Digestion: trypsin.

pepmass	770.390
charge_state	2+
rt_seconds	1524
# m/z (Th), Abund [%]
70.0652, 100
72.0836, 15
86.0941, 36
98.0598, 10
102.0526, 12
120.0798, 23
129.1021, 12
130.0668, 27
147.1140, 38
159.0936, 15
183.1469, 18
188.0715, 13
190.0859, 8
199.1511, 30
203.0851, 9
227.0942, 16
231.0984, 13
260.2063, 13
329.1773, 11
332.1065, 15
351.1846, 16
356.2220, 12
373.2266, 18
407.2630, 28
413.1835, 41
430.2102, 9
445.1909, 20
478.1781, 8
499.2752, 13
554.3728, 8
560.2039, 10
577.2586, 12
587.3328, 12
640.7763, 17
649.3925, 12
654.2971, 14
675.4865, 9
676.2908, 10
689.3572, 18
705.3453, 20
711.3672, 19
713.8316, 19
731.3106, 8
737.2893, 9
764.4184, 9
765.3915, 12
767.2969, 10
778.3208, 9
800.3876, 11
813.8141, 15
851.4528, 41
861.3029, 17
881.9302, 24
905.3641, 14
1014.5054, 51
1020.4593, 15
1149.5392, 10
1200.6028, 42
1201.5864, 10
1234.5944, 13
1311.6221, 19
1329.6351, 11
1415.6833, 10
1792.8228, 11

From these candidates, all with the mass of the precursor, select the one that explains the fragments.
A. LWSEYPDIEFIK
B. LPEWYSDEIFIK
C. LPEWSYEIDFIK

B, LPEWYSDEIFIK.

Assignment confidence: secure
Fragment ions:
70.0652 imm(P)
1014.5054 y8
1200.6028 y9
851.4528 y7
413.1835 int PEW
147.1140 y1
86.0941 imm(L/I)
407.2630 y3
120.0798 imm(F)
445.1909 int SDEI
705.3453 y11-NH3++
713.8316 y11++
1311.6221 y10-H2O
183.1469 a2
159.0936 imm(W)
332.1065 int SDE
1020.4593 b8
260.2063 y2
102.0526 imm(E)
129.1021 y1-H2O
649.3925 y5
1329.6351 y10
1201.5864 y9 13C
764.4184 y6